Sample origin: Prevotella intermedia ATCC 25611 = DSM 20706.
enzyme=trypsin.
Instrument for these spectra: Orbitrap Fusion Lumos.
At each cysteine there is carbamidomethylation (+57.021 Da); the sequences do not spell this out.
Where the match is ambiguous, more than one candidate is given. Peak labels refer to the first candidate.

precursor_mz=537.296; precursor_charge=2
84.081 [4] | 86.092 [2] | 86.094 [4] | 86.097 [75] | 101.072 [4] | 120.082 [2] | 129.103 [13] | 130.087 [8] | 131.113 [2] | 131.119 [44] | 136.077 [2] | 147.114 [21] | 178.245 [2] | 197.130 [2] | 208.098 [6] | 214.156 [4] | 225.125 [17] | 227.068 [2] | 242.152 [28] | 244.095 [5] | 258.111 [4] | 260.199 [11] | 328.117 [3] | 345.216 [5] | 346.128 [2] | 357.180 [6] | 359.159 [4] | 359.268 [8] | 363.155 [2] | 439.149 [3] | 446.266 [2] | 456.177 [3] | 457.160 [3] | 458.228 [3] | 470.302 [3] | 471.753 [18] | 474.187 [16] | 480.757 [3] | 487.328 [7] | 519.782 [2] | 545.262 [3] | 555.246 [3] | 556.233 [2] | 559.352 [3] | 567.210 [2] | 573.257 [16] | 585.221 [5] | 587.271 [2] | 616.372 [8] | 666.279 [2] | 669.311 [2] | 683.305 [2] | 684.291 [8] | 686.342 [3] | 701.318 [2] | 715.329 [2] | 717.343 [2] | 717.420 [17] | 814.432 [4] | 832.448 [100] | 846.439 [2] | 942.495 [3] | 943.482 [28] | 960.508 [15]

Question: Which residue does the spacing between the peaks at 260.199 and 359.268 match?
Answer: A gap of 99.069 fits valine (V), residue mass 99.068.

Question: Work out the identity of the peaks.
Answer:
- y1 +K, 147.114
- y2 +I, 260.199
- y3 +V, 359.268
- y4 +Q, 487.328
- y5 +E, 616.372
- y6 +T, 717.420
- y7 +D, 832.448
- y8 +Q, 960.508
- y8 2+, 480.757
- b2 +LQ, 242.152
- b3 +D, 357.180
- b4 +T, 458.228
- b5 +E, 587.271
- b6 +Q, 715.329
- y1-H2O, 129.103
- y1-NH3, 130.087
- y4-NH3, 470.302
- y7-H2O, 814.432
- y8-H2O, 942.495
- y8-NH3, 943.482
- y8-H2O 2+, 471.753
- b2-NH3, 225.125
- a2, 214.156
- int. QD, 244.095
- int. EQ, 258.111
- int. DTE-H2O, 328.117
- int. DTE, 346.128
- int. TEQ, 359.159
- int. QDTE, 474.187
- immonium K-NH3, 84.081
- immonium L/I, 86.097
- immonium Q, 101.072

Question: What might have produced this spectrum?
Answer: {"LQDTEQVIK": "very high"}